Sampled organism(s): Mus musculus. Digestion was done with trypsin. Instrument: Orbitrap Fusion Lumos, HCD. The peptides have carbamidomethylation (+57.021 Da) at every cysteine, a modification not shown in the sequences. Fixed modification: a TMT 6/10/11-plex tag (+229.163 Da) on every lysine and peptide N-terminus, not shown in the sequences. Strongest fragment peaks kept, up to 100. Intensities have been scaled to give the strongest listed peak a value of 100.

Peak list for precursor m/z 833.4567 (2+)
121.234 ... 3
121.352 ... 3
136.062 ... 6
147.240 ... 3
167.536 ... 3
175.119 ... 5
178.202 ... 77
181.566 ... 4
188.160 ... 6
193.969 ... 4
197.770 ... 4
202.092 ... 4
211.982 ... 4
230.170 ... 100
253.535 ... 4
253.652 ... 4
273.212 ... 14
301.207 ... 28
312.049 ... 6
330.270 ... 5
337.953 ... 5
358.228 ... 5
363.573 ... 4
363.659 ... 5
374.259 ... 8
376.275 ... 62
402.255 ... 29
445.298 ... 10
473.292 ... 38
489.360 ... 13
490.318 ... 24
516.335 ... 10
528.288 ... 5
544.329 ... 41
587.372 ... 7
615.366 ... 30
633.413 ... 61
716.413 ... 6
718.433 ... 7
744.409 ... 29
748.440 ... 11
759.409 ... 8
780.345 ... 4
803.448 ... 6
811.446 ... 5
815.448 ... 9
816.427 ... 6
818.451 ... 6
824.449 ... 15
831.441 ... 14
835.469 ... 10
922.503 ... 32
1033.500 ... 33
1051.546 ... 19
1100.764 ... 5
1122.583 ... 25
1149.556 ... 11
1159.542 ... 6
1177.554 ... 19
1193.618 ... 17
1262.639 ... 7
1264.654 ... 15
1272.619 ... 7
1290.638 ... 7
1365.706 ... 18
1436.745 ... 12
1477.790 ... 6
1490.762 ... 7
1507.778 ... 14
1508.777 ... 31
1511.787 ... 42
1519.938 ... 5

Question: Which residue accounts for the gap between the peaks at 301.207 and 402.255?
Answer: The distance between the peaks is 101.048, which fits the residue mass of threonine (T), 101.048.

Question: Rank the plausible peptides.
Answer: ATAAAESSDGSIK
Assignment confidence: 99%

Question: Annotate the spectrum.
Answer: y1 at 376.275; y2 at 489.360; y4 at 633.413; y5 at 748.440; y6 at 835.469; y7 at 922.503; y8 at 1051.546; y9 at 1122.583; y10 at 1193.618; y11 at 1264.654; y12 at 1365.706; b1 at 301.207; b2 at 402.255; b3 at 473.292; b4 at 544.329; b5 at 615.366; b6 at 744.409; b7 at 831.441; b9 at 1033.500; b11 at 1177.554; b12 at 1290.638; y6-NH3 at 818.451; b11-H2O at 1159.542; b12-H2O at 1272.619; a1 at 273.212; a2 at 374.259; a3 at 445.298; a4 at 516.335; a5 at 587.372; a6 at 716.413; a7 at 803.448; a11 at 1149.556; a12 at 1262.639; parent-H2O^2 at 824.449; whole tag at 230.170

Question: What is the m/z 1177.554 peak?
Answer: Ion: b11. m/z: 1177.554. Corresponds to the first 11 residues (ATAAAESSDGS), charge 1+.

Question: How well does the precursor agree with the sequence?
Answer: +0.1 ppm, based on a calculated m/z of 833.4566.

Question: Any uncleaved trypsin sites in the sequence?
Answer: No, none.